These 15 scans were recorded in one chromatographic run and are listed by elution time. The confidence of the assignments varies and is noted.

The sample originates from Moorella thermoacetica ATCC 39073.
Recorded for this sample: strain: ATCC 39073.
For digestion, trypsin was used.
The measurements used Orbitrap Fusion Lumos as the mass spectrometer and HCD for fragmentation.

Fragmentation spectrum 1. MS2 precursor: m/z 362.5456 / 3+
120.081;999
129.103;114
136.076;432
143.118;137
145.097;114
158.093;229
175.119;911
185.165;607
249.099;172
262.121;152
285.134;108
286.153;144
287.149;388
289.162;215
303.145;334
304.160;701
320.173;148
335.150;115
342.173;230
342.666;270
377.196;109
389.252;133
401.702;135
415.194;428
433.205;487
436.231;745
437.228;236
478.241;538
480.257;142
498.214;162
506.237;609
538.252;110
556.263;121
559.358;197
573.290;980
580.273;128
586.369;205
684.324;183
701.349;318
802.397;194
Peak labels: y1 +R 175.12, y3 +LT 389.25, y5 +GI 559.36, y1-NH3 158.09, imm F 120.08
Hits:
1) KFNHGILTR (strong, 90%)
PTMs: none
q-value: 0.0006
Likely co-fragmented peptide: YRGEFEER (3+), giving y2 304.16, b2 320.17, b3 377.20, y3 433.21, b4 506.24, y4 580.27

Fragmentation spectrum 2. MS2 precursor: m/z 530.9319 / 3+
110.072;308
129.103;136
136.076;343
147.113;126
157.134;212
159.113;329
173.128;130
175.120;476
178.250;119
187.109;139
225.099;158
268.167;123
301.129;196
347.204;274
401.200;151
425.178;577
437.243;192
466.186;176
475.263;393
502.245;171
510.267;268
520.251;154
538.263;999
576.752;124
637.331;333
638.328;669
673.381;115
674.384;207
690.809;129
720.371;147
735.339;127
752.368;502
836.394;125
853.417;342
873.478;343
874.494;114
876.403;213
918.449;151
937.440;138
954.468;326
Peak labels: y1 +R 175.12, y3 +TA 347.20, y4 +Q 475.26, y5 +Y 638.33, y6 +N 752.37, y7 +T 853.42, y8 +T 954.47, b2 +HS 225.10, b4 +EA 425.18, b5 +I 538.26, b6 +V 637.33, y6-NH3 735.34, y7-NH3 836.39, y8-NH3 937.44, b5-H2O 520.25, b7-H2O 720.37, a5 510.27, imm H 110.07, imm Y 136.08
Hits:
1) HSEAIVTTNYQTAR (very strong, 99%)
PTMs: none
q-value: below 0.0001

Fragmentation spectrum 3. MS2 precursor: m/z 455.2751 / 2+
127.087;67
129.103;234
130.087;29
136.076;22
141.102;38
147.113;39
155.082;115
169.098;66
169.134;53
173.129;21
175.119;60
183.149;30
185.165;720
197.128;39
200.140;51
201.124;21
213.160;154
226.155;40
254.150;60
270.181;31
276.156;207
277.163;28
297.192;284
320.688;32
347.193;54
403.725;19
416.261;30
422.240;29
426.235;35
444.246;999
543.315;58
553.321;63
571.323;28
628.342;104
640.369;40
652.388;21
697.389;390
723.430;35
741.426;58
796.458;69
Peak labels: y2 +KE 276.16, y3 +A 347.19, y4 +P 444.25, y5 +V 543.32, y6 +P 640.37, y6^2+ 320.69, y7 +G 697.39, y8 +V 796.46, b2 +LV 213.16, b3 +G 270.18, y4-H2O 426.24, a2 185.17, int GP-CO 127.09, int PA-CO 141.10, int GP 155.08, int PA 169.10, int PV-CO 169.13, int PV 197.13, int AK 200.14, int VGP 254.15, int PAK 297.19
Hits:
1) LVGPVPAKE (very strong, 99%)
PTMs: none
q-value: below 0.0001
Likely co-fragmented peptide: VIGQDEAVHAVAR (3+), giving y1 175.12, y4 416.26, y5 553.32, y6 652.39, y7 723.43

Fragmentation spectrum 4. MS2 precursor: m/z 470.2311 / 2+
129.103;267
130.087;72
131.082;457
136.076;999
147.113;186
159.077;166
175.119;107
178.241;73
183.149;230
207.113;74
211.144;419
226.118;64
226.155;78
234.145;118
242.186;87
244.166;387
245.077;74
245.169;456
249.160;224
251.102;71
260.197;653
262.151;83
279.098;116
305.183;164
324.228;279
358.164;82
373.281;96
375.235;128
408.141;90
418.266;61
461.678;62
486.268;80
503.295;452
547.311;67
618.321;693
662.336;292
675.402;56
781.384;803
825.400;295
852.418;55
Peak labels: y1 +R 175.12, y2 +S 262.15, y3 +L 375.24, y4 +Q 503.30, y5 +D 618.32, y6 +Y 781.38, y7 +A 852.42, b2 +SA 159.08, y4-NH3 486.27, a2 131.08, int YD-CO 251.10, int YD 279.10, imm Y 136.08
Hits:
1) SAYDQLSR (very strong, 99%)
PTMs: none
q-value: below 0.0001
Likely co-fragmented peptide: IYDEIASK (2+), giving y1 147.11, y2 234.15, y3 305.18, y4 418.27, y5 547.31, y6 662.34, y7 825.40

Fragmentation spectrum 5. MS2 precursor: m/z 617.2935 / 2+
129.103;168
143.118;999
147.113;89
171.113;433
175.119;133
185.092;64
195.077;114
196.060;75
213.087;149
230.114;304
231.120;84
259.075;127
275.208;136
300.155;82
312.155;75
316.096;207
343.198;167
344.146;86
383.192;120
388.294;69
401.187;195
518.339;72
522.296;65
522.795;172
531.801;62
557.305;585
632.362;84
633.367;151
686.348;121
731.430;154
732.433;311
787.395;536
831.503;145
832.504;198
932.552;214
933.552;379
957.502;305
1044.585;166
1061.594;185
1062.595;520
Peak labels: y1 +R 175.12, y5 557.31, y6 +E 686.35, y7 +T 787.40, y9 +GI 957.50, b2-CH4SO 213.09, b2-H2O 259.08, b3-H2O 316.10, b4-CH4SO 383.19
Hits:
1) EM[Oxidation]GITEPGIDR (very strong, 99%)
PTMs: oxidation on M2
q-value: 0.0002

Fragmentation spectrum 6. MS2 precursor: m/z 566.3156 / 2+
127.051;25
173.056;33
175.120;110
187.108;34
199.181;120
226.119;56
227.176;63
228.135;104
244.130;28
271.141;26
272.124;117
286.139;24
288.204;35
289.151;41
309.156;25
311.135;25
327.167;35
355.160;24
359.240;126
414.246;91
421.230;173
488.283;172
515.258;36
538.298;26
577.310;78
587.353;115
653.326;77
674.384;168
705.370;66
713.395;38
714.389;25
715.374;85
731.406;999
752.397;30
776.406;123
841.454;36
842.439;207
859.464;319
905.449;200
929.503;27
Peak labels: y1 +R 175.12, y4 +PAA 414.25, y5 +Y 577.31, y6 +Q 705.37, y7 +A 776.41, y8 +E 905.45, b2 +LL 227.18, a2 199.18
Hits:
1) LLEAQYPAAR (strong, 90%)
PTMs: none
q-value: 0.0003
Likely co-fragmented peptide: GDVQGSVEALR (2+), giving b2 173.06, b3 272.12, y2 288.20, y3 359.24, y4 488.28, y5 587.35, y6 674.38, y7 731.41, y8 859.46

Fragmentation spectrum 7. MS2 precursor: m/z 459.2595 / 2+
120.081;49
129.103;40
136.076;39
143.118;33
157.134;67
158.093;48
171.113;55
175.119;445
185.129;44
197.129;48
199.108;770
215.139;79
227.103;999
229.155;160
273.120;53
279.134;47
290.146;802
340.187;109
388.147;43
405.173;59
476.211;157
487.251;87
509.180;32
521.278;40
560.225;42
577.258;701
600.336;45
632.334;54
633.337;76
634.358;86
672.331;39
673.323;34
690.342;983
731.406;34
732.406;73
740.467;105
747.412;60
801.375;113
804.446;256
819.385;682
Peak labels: y5 487.25, y6 +I 600.34, y7 +F 747.41, b2 +IG 171.11, y1-H2O 129.10, a2 143.12, imm F 120.08
Hits:
1) IGFIGGPEK (strong, 90%)
PTMs: none
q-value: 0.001

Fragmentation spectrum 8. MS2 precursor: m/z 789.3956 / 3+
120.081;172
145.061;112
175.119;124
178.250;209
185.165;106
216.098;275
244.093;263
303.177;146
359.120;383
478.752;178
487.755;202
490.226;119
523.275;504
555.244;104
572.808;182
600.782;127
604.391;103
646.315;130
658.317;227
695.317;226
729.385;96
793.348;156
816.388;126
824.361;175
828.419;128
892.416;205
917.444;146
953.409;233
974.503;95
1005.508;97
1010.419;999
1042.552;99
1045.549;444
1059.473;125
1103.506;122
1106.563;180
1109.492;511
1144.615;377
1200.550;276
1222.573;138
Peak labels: y1 +R 175.12, y6 695.32, y7 +E 824.36, y8 +E 953.41, y9 +G 1010.42, y10 +V 1109.49, y10^2+ 555.24, y11 +I 1222.57, b9 974.50, b9^2+ 487.76, b10 +A 1045.55, b10^2+ 523.28, b11 +V 1144.62, b11^2+ 572.81, b9-H2O^2+ 478.75, int SG 145.06, int SGA 216.10
Hits:
1) LHHLVETSGAVIVGEETC[Carbamidomethyl]TGTR (strong, 90%)
PTMs: carbamidomethylation on C18
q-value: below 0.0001
Likely co-fragmented peptide: NEDITIVM[Oxidation]GVNNDK (2+), giving b2 244.09, b3 359.12, y4 490.23, y6 646.32, y7 793.35, y8 892.42, y9 1005.51

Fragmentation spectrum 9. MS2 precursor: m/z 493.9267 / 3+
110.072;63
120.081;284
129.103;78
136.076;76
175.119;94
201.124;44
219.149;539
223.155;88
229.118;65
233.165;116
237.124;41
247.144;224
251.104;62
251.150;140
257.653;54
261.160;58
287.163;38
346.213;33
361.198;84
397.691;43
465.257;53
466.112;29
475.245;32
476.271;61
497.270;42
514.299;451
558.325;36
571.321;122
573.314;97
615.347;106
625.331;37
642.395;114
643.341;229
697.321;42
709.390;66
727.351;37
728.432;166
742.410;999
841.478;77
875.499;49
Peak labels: y1 +R 175.12, y5 573.31, y5^2+ 287.16, b6 697.32, b7^2+ +P 397.69, y3-H2O 361.20, imm H 110.07, imm F 120.08
Hits:
1) FHHGFAPLPPGFR (strong, 90%)
PTMs: none
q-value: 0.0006
Likely co-fragmented peptide: FVVEPLER (2+), giving b2 247.14, b3 346.21, y4 514.30, y5 643.34, y6 742.41, y7 841.48

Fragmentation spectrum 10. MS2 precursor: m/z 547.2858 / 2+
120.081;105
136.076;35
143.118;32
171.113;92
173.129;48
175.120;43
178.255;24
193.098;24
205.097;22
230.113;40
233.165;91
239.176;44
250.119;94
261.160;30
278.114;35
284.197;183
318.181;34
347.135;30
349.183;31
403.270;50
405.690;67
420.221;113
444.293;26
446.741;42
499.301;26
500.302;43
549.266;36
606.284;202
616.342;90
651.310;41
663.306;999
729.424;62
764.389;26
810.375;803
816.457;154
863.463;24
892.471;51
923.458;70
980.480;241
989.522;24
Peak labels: y1 +R 175.12, y3 +SS 349.18, y4 +A 420.22, y5 +E 549.27, y6 +G 606.28, y7 +G 663.31, y8 +F 810.38, y8^2+ 405.69, y9 +L 923.46, y10 +G 980.48, b2 +LG 171.11, b3 +L 284.20, a2 143.12, int FG 205.10, int LF-CO 233.17, int LF 261.16, int GLF 318.18, imm F 120.08
Hits:
1) LGLFGGEASSR (very strong, 99%)
PTMs: none
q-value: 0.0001
Likely co-fragmented peptide: NYSIGDVVAR (2+), giving b2 278.11, y4 444.29, y6 616.34, y7 729.42, y8 816.46

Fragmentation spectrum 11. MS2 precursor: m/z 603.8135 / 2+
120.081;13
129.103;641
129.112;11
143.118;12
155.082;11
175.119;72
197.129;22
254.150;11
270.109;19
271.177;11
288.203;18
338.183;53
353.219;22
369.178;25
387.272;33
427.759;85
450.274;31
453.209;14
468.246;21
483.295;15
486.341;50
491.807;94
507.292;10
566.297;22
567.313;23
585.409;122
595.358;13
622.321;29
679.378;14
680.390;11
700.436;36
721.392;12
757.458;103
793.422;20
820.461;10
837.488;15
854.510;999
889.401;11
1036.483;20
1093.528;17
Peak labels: y1 +R 175.12, y2 +Y 338.18, y3 +D 453.21, y4 +L 566.30, y5 +L 679.38, y6 +N 793.42, y9 +GDQ 1093.53, a2 143.12
Hits:
1) LGDQNLLDYR (strong, 90%)
PTMs: none
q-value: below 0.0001

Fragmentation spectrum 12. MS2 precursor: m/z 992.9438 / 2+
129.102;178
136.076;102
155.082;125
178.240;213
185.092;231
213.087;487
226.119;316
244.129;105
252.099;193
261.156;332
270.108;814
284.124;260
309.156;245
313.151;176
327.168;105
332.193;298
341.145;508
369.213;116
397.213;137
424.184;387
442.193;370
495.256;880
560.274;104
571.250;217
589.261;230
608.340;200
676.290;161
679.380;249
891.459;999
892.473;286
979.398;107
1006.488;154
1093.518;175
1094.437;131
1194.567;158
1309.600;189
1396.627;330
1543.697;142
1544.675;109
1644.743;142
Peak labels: y2 +NK 261.16, y3 +A 332.19, y4 +Y 495.26, y5 +I 608.34, y6 +A 679.38, y8 +PD 891.46, y9 +D 1006.49, y10 +S 1093.52, y11 +T 1194.57, y12 +D 1309.60, y13 +S 1396.63, y14 +F 1543.70, y15 +T 1644.74, b2 +DP 213.09, b3 +G 270.11, b4 +A 341.15, b5 +T 442.19, b6 +F 589.26, b7 +S 676.29, b10 +DTS 979.40, b11 +D 1094.44, y1-H2O 129.10, y2-NH3 244.13, b3-H2O 252.10, b5-H2O 424.18, b6-H2O 571.25, a2 185.09, a4 313.15, int PG 155.08, int PGA 226.12, int PDA 284.12, int PGAT 327.17, int PDAIY 560.27, imm Y 136.08
Hits:
1) DPGATFSDTSDPDAIYANK (very strong, 99%)
PTMs: none
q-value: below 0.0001

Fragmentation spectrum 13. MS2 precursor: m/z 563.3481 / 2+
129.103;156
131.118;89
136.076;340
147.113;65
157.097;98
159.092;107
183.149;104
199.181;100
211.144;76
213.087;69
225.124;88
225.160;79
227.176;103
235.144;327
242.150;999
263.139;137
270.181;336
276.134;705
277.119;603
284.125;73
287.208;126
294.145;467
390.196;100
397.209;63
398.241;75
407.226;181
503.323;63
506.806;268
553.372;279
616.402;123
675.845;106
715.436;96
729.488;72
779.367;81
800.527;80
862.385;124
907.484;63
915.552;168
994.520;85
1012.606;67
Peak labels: y1 +K 147.11, y5 503.32, y6 +I 616.40, y7 +L 729.49, y8 +A 800.53, y9 +D 915.55, y10 +P 1012.61, y10^2+ 506.81, b2 +LP 211.14, b4 +DA 397.21, y1-H2O 129.10, a2 183.15
Hits:
1) LPDALIIATAK (very strong, 99%)
PTMs: none
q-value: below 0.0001

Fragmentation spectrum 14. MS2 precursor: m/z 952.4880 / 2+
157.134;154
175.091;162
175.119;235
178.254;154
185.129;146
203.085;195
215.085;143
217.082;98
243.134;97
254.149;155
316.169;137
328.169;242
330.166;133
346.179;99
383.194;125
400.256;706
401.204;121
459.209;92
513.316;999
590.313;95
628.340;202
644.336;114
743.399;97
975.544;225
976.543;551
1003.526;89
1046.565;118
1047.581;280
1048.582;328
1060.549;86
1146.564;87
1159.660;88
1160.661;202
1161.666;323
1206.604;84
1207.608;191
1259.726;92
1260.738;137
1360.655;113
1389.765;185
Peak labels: y5 590.31, y12 1360.66, b3 +MTI 346.18, b2-H2O 215.09, b3-H2O 328.17
Hits:
1) MTIVVDGDEQIIEQVSK (weak, 60%)

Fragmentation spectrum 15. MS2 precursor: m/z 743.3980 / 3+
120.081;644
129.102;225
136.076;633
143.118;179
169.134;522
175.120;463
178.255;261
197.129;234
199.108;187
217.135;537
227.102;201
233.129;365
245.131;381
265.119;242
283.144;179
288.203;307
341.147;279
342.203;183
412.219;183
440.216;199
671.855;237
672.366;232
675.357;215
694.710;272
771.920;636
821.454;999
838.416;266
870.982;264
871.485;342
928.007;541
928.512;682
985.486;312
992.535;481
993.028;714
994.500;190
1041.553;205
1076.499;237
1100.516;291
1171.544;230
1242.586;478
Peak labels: y1 +R 175.12, y2 +L 288.20, y11^2+ 671.86, y13^2+ +SI 771.92, y14^2+ +V 821.45, y15^2+ +V 870.98, y16^2+ +N 928.01, y17^2+ +E 992.54, b2 +FP 245.13, y8-NH3 994.50, a2 217.14, int PEN 341.15, int PENV 440.22, imm F 120.08, y15^2+ isotope 871.49, y16^2+ isotope 928.51, y17^2+ isotope 993.03
Hits:
1) FPENVVSIFIAPPDREELR (strong, 90%)
PTMs: none
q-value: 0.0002
Likely co-fragmented peptide: LMAADFYSGWGIR (2+), giving y6 675.36, y8 985.49, y9 1100.52, y11 1242.59